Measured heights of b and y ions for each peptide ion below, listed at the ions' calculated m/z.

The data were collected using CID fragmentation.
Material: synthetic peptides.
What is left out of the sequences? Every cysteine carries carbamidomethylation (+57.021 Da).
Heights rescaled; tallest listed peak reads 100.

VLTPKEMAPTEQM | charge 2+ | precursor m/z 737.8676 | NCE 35
213.16 2 b2
278.12 8 y2
314.21 11 b3
400.22 1 b7^2
407.16 2 y3
411.26 1 b4
484.27 1 b9^2
508.21 1 y4
539.36 2 b5
581.27 60 y10^2
599.31 7 b11^2
605.26 100 y5
631.79 76 y11^2
663.34 42 b12^2
668.40 6 b6
676.30 25 y6
688.33 3 y12^2
799.44 23 b7
807.34 4 y7
870.48 93 b8
936.38 4 y8
967.53 2 b9
1064.48 2 y9
1068.58 7 b10
1161.53 34 y10
1197.62 27 b11
1262.58 11 y11
1325.68 1 b12
1375.66 1 y12

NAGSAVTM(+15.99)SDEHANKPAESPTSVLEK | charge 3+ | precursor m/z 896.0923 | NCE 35
276.16 1 y2
288.17 1 y5^2
330.14 4 b4
387.22 1 y7^2
389.24 3 y3
401.18 4 b5
430.74 1 y8^2
488.31 1 y4
495.26 1 y9^2
500.25 9 b6
530.78 1 y10^2
575.34 3 y5
579.31 15 y11^2
601.29 3 b7
608.75 1 b12^2
643.35 12 y12^2
644.27 3 b13^2
676.39 1 y6
701.29 5 b14^2
735.89 15 y14^2
748.33 7 b8
765.34 25 b15^2
773.44 14 y7
804.42 23 y15^2
835.36 28 b9
860.47 29 y8
913.90 3 b18^2
950.39 7 b10
989.51 11 y9
1060.55 6 y10
1079.43 6 b11
1149.52 5 b23^2
1157.60 100 y11
1216.49 9 b12
1285.70 3 y12
1286.61 3 y25^2
1287.53 10 b13
1399.74 4 y13
1401.57 7 b14
1470.78 1 y14
1529.66 5 b15
1607.84 1 y15
1626.72 1 b16
1697.75 1 b17
1736.88 2 y16

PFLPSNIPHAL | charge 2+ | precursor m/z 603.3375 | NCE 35
203.14 1 y2
245.13 41 b2
275.67 1 y5^2
332.69 1 y6^2
340.20 2 y3
358.21 35 b3
376.21 1 y7^2
424.73 4 y8^2
437.25 21 y4
455.27 1 b4
481.28 15 y9^2
502.27 11 b9^2
537.79 18 b10^2
542.30 1 b5
550.33 4 y5
554.81 1 y10^2
656.34 2 b6
664.38 1 y6
751.41 3 y7
769.42 12 b7
848.46 100 y8
866.48 1 b8
961.55 20 y9
1003.54 1 b9
1074.57 1 b10
1108.61 1 y10

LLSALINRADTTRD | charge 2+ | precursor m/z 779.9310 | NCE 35
227.18 1 b2
290.15 1 y2
314.21 2 b3
385.24 5 b4
391.19 3 y3
441.28 1 b8^2
492.24 58 y4
498.33 4 b5
531.27 1 y9^2
534.31 1 b10^2
584.84 1 b11^2
587.81 2 y10^2
607.27 7 y5
611.41 3 b6
623.33 3 y11^2
635.36 2 b12^2
666.85 5 y12^2
678.31 19 y6
713.41 62 b13^2
725.46 2 b7
834.41 1 y7
881.56 5 b8
948.45 1 y8
952.59 6 b9
1061.53 1 y9
1067.62 100 b10
1168.67 4 b11
1174.62 1 y10
1245.65 1 y11
1269.72 2 b12
1332.69 1 y12

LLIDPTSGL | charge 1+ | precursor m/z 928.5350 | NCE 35
276.16 1 y3
340.26 1 b3
377.20 3 y4
455.29 5 b4
474.26 100 y5
552.34 2 b5
589.28 51 y6
653.39 14 b6
702.37 16 y7
740.42 41 b7
797.44 47 b8
815.45 4 y8

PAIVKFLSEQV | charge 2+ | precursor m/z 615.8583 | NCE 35
169.10 1 b2
246.14 17 y2
255.18 1 b5^2
282.18 26 b3
375.19 4 y3
381.25 26 b4
385.25 2 b7^2
425.74 1 y7^2
428.77 1 b8^2
462.22 33 y4
475.27 2 y8^2
493.29 4 b9^2
509.34 14 b5
531.81 1 y9^2
557.32 60 b10^2
567.33 1 y10^2
575.30 7 y5
656.41 11 b6
722.37 19 y6
769.50 100 b7
850.47 34 y7
856.53 16 b8
949.54 39 y8
985.57 34 b9
1062.62 31 y9
1113.63 5 b10
1133.66 5 y10

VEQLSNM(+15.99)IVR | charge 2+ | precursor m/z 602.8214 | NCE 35
175.12 10 y1
229.12 12 b2
274.19 19 y2
357.18 39 b3
368.19 1 y6^2
387.27 15 y3
424.74 2 y7^2
470.26 32 b4
488.77 77 y8^2
534.31 10 y4
553.29 9 y9^2
557.29 12 b5
648.35 32 y5
671.34 5 b6
735.38 100 y6
818.37 10 b7
848.47 54 y7
931.46 15 b8
976.52 29 y8
1030.52 35 b9
1105.57 1 y9

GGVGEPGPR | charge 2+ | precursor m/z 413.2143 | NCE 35
175.12 1 y1
214.12 10 b3
271.14 5 b4
272.17 2 y2
278.15 1 y5^2
306.66 1 y6^2
329.19 2 y3
356.19 13 y7^2
384.70 1 y8^2
400.18 54 b5
426.25 100 y4
497.24 1 b6
554.26 1 b7
555.29 8 y5
612.31 32 y6
651.31 1 b8
711.38 1 y7

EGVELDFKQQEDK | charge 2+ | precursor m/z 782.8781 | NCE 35
262.14 14 y2
286.14 4 b3
388.20 1 y6^2
391.18 4 y3
415.18 8 b4
459.73 1 b8^2
461.74 6 y7^2
519.24 15 y4
519.25 15 y8^2
523.76 1 b9^2
528.27 5 b5
575.79 20 y9^2
640.31 35 y10^2
643.29 24 b6
647.30 31 y5
652.31 2 b11^2
689.85 13 y11^2
709.83 4 b12^2
718.36 49 y12^2
775.39 39 y6
790.36 7 b7
918.46 7 b8
922.46 100 y7
1037.49 86 y8
1046.52 10 b9
1150.57 46 y9
1174.57 7 b10
1279.62 16 y10
1303.62 20 b11
1378.68 1 y11
1418.64 18 b12
1435.71 1 y12

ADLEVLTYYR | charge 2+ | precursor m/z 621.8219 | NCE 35
175.12 1 y1
187.07 1 b2
300.16 6 b3
338.18 30 y2
358.19 1 y5^2
429.20 22 b4
472.25 1 y7^2
501.25 51 y3
528.27 77 b5
586.30 1 y9^2
602.29 91 y4
641.35 53 b6
715.38 100 y5
742.40 31 b7
814.45 46 y6
905.46 13 b8
943.49 19 y7
1056.57 5 y8
1068.52 9 b9
1171.60 1 y9